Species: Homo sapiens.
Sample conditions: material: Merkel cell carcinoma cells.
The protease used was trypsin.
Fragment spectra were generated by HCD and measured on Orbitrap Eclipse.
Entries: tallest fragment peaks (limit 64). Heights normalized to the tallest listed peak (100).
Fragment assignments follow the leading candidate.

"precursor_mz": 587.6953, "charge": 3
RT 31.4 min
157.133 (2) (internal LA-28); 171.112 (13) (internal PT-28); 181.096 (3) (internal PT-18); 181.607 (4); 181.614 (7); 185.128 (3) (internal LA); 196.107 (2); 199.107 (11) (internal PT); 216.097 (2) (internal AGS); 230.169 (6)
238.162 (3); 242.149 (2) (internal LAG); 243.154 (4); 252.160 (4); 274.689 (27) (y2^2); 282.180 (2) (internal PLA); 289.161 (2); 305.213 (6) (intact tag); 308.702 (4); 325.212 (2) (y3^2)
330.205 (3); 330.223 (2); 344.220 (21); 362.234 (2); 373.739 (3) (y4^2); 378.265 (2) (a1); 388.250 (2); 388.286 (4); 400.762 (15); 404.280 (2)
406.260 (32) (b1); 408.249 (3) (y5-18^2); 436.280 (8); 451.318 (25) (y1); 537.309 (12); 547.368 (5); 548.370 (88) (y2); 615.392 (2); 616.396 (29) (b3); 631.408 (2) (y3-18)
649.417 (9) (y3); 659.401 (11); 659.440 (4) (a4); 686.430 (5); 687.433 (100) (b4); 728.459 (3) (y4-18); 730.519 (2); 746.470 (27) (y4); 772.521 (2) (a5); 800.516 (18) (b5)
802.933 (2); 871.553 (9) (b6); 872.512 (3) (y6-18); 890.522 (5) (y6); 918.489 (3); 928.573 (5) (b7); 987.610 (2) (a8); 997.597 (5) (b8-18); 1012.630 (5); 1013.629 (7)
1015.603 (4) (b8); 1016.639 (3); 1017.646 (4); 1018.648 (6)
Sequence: (tmtpro)-TPLALAGSPTPK(tmtpro) (confident)
Mods: a TMTpro tag on the N-terminus and a TMTpro tag on K12 | Calculated mass: 1760.0693 Da | Precursor error: -3.0 ppm | Explained intensity: 74% | Bonds covered: 10 of 11 | Protein: Protein Wiz (WIZ, O95785) | Protein's organism: Homo sapiens | Order not shown by the fragments: P2-L3